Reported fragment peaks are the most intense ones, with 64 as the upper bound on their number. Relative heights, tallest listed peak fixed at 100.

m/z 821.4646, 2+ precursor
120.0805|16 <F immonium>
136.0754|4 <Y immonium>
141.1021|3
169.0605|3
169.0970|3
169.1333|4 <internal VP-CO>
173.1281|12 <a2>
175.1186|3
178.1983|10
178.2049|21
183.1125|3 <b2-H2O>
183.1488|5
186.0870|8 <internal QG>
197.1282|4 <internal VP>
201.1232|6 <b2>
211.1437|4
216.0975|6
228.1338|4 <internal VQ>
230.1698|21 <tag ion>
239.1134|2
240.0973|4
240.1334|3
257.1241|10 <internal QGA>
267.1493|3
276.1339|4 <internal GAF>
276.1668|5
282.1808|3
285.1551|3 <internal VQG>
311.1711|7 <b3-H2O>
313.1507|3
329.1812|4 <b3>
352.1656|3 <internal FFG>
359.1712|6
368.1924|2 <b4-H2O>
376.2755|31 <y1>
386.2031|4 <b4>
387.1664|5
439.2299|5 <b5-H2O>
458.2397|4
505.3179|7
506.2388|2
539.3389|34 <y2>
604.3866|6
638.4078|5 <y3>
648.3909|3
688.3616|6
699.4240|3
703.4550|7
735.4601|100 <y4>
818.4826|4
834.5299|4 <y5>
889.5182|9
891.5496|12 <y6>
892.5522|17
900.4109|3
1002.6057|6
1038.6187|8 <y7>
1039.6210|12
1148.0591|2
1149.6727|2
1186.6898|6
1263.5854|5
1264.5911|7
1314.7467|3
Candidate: TVQGAFFGVPVYK[TMT6plex] [99%]
PTMs: a TMT 6/10/11-plex tag on K13
Mass error: +1.1 ppm
Bond coverage: 10 of 12
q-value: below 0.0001
Order not fixed by the main ion series: T1-V2, A5-F6

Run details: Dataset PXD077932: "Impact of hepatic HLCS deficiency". The sample was obtained from Mus musculus. Protein digestion was performed with trypsin. The instrument in this experiment was Orbitrap Fusion Lumos; ions were fragmented by HCD.